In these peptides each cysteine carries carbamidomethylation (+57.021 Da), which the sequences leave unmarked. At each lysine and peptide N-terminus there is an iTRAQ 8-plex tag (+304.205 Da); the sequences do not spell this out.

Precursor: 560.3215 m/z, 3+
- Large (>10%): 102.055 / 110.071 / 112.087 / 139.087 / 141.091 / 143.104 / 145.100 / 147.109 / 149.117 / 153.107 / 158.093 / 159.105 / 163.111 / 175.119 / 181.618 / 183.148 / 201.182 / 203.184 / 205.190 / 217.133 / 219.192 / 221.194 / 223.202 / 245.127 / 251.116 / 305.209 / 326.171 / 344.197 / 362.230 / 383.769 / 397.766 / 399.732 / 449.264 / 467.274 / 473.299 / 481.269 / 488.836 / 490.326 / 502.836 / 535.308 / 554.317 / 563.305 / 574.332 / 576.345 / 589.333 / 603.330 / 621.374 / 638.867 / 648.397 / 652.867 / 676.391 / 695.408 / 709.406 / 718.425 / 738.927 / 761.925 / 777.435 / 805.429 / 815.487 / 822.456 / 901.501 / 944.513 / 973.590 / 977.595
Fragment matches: no assignments
Proposed peptide: unassigned
Neutral mass: 1677.943 Da

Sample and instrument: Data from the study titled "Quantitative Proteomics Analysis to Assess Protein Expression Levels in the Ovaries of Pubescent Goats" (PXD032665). The sample comes from Capra hircus. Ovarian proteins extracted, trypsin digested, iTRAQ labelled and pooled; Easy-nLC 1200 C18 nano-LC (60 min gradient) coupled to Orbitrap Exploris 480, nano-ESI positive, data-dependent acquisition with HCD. Protein cleavage by trypsin.